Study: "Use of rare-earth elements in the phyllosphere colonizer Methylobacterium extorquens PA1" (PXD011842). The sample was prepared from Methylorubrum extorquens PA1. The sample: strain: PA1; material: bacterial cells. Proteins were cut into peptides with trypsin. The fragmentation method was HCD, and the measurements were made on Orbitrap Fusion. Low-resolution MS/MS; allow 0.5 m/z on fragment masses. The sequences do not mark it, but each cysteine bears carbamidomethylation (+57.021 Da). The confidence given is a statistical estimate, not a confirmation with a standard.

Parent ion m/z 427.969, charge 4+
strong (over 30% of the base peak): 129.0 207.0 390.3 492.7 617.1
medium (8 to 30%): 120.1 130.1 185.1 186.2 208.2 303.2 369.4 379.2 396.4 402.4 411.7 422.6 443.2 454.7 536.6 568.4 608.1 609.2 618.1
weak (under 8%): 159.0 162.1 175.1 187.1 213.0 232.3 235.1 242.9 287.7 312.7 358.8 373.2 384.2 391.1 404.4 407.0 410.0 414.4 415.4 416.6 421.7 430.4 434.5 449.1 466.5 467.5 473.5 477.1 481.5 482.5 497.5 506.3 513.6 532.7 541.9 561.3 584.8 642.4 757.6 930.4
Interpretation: SFGGKPGFKGGDRDGAR
Match probability: 0.99
Chemical formula: C73H113N25O23 | Bonds covered: 5 of 16 | From protein: Pseudouridine synthase (KEC54_21785, A0AAX3WC06) | Neutral mass: 1707.847 Da
Identified fragments:
  175.1 y1 +R
  303.2 y3 +GA
  402.4 y8²⁺
  617.1 y12²⁺
  411.7 y12³⁺
  492.7 y15³⁺ +GGK
  235.1 b2 +SF
  477.1 b5 +GGK
  207.0 a2
  379.2 y11³⁺ or b12³⁺
  568.4 y11²⁺ or b12²⁺
  120.1 imm F